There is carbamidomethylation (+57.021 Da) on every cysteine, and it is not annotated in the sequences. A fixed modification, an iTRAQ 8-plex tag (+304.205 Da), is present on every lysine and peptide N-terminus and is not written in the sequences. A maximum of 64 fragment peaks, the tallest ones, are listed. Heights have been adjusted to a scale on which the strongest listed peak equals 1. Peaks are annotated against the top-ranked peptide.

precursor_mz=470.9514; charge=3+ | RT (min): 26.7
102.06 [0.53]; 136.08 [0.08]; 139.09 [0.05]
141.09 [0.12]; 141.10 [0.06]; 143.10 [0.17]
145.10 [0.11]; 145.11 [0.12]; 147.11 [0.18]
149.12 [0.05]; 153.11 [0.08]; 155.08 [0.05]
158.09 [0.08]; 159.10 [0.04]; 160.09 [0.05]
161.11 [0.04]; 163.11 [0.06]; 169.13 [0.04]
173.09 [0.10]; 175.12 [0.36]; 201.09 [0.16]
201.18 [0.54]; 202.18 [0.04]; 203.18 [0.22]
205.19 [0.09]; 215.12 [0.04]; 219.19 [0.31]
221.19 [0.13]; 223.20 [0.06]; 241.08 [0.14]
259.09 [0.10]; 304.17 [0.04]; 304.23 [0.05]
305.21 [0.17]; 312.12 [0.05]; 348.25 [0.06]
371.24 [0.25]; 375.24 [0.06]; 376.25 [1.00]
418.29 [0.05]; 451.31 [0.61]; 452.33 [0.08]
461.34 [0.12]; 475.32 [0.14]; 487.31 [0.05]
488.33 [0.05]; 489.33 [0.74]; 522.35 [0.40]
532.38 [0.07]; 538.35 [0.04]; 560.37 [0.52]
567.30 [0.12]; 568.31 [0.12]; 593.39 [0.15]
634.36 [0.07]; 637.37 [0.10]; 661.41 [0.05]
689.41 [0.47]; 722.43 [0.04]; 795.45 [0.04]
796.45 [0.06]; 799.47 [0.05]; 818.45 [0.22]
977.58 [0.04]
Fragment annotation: immonium E at 102.06, internal AE-CO at 173.09, internal AE at 201.09, internal EE-H2O at 241.08, internal EE at 259.09, whole tag at 305.21, a1 at 348.25, b1 at 376.25, y1 at 451.31, a2 at 461.34, b2 at 489.33, y2 at 522.35, a3 at 532.38, b3 at 560.37, y3 at 593.39, a4 at 661.41, b4 at 689.41, y4 at 722.43, b5 at 818.45
Candidates:
1. ALAEEAAK, 99%
Modifications: only the fixed ones
Molecular formula: C48[13C]14H107N15[15N]2O19
Monoisotopic mass: 1409.8340 Da
Precursor mass error: -1.1 ppm
Explained intensity: 55%
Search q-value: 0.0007
Protein match: Laminin subunit gamma-1 (LAMC1, P11047)
Species: Homo sapiens
Precursor neutral mass: 1409.832 Da
Residues whose order the peaks leave open: none

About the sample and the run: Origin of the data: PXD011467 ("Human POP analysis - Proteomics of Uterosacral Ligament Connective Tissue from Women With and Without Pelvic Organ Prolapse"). The sample originates from Homo sapiens. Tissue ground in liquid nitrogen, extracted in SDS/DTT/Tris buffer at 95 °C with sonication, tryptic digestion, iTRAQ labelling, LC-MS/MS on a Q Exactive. The digesting enzyme was trypsin. The spectra were recorded on Q Exactive.